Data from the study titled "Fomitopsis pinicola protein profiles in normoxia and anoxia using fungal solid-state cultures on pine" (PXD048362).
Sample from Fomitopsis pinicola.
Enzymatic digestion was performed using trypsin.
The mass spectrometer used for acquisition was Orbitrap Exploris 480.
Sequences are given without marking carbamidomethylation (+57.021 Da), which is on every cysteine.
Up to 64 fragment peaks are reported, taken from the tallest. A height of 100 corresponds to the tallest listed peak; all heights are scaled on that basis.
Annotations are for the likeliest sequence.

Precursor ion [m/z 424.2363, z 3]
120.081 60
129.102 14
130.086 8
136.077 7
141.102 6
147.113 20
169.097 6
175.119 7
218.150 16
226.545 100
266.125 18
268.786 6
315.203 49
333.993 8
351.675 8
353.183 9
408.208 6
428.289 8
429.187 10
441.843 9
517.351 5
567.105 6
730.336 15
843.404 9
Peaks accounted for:
ion	m/z
y(1) +K	147.113
y(2) +A	218.150
y(3) +P	315.203
y(4) +I	428.289
b(3) +GAH	266.125
b(4) +Y	429.187
b(7) +PGF	730.336
b(8) +L	843.404
y(1)-18	129.102
y(1)-17	130.086
int. PA-28	141.102
int. PA	169.097
F immonium	120.081
Y immonium	136.077
Rank 1: GAHYPGFLIPAK, probability 99%
Modified residues: none; Molecular formula: C62H91N15O14; Theoretical neutral mass: 1269.6870 Da; Error: +0.1 ppm; Share of listed intensity explained: 60%; Protein: Amidohydrolase-related domain-containing protein (FOMPIDRAFT_88546, S8FDT7); Protein positions: 153-164; Observed mass: 1269.687 Da; Residues whose order the peaks leave open: G1-H3, P5-F7